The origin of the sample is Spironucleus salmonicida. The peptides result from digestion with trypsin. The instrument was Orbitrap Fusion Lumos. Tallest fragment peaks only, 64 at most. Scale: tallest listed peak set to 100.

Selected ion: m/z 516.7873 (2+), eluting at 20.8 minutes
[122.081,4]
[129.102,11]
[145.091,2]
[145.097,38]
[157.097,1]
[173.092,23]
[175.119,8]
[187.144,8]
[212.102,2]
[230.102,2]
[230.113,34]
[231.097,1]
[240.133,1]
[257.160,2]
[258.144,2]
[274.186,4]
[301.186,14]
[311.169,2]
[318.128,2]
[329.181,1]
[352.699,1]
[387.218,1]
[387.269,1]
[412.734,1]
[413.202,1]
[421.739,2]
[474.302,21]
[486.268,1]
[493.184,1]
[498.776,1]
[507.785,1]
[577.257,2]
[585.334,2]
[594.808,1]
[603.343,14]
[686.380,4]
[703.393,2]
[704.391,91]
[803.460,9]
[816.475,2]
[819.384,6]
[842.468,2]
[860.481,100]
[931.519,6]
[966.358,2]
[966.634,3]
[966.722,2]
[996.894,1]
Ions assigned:
y1+ 175.119
y2+ 274.186
y3+ 387.269
y4+ 474.302
y5+ 603.343
y6+ 704.391
y6++ 352.699
y7+ 803.460
y8+ 860.481
y9+ 931.519
b2+ 173.092
b3+ 230.113
b4+ 329.181
y2-NH3+ 257.160
y5-H2O+ 585.334
y6-H2O+ 686.380
y8-H2O+ 842.468
y8-H2O++ 421.739
b3-H2O+ 212.102
b4-H2O+ 311.169
a2+ 145.097
a4+ 301.186
prec-H2O++ 507.785
internal GV-CO 129.102
internal GV 157.097
internal TE 231.097
internal GVT-H2O 240.133
internal GVT 258.144
internal TES 318.128
Leading candidate: TAGVTESIVR
Certainty: secure, 99%
Calculated mass: 1031.5611 Da
Matched intensity: 90%
Backbone bonds with an ion: 9 of 9
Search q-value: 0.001
Source protein: FeFe-hydrogenase 6 (SS50377_10025, K7R8M7)
Protein positions: 360-369
Protein's organism: Spironucleus salmonicida
Measured neutral mass: 1031.560 Da
Order not fixed by the main ion series: none